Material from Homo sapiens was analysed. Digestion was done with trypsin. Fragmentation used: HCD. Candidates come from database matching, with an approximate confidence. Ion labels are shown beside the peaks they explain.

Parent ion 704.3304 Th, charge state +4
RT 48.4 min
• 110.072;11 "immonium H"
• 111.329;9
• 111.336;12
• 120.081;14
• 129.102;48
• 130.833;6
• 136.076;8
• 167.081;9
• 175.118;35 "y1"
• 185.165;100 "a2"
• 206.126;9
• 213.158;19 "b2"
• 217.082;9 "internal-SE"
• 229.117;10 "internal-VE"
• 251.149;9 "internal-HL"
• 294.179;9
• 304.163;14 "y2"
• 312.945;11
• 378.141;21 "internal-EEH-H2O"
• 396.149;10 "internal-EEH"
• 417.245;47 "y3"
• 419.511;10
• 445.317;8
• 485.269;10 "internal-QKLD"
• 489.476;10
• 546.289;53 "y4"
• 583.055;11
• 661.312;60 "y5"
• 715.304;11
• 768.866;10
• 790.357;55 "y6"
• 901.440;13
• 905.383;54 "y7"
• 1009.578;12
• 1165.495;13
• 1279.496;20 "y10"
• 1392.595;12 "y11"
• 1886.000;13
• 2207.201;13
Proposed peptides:
1. LVEEHLDSEIQKLDQMDEDELER isolated at M+1 0.45
2. LVEEHLDSEIQ[Deamidated]KLDQMDEDELER 0.40
Either deamidation, or the instrument picked a heavier isotope.
Protein match: Thioredoxin domain-containing protein 9 (TXNDC9, O14530)
Residues: 24-46
Protein's organism: Homo sapiens
Observed mass: 2813.292 Da (M+1 peak)